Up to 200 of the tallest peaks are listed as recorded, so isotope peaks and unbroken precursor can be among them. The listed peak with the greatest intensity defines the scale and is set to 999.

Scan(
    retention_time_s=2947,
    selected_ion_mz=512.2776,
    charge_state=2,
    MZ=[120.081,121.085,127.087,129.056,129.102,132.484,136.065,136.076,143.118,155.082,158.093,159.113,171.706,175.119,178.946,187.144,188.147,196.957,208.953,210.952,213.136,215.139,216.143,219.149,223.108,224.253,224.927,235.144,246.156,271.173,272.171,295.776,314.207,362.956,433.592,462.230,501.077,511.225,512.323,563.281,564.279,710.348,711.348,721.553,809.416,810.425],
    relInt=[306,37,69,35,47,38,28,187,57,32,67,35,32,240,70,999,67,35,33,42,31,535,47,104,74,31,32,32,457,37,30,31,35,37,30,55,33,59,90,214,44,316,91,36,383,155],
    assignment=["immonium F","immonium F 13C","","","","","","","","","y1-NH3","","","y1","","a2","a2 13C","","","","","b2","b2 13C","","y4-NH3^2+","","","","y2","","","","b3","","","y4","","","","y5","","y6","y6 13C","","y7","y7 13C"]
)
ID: TLVFTTDAR
Certainty: 99%
Formula: C45H74N12O15
Calculated monoisotopic mass: 1022.5397 Da
Bonds covered: 6 of 8
Species: Salpingoeca rosetta
Measured neutral mass: 1022.541 Da

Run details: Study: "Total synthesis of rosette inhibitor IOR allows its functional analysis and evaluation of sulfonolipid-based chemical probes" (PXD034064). Cleaved with trypsin.